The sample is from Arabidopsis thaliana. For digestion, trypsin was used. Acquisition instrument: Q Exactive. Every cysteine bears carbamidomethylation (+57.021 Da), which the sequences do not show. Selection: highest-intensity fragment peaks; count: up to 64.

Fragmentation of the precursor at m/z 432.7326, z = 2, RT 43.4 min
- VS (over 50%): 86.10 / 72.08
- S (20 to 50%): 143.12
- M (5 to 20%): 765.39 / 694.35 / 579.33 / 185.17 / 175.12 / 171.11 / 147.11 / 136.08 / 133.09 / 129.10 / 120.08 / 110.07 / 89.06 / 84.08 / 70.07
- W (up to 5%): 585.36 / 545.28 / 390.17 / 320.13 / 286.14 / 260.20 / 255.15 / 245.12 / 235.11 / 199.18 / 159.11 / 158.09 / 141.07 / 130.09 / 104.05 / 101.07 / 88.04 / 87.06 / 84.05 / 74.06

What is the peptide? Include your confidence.
VADFGLSR
Confidence: 0.95

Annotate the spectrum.
175.12 → y1
579.33 → y5
694.35 → y6
765.39 → y7
171.11 → b2
286.14 → b3
158.09 → y1-NH3
245.12 → y2-NH3
143.12 → a2
320.13 → int. DFG
72.08 → imm(V)
86.10 → imm(L/I)
88.04 → imm(D)
120.08 → imm(F)

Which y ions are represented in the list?
y1, y5, y6 and y7.

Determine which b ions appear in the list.
b2 and b3.

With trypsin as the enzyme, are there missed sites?
The peptide contains none.

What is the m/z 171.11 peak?
The peak at m/z 171.11 comes from b2, that is, the first 2 residues (VA), charge 1+.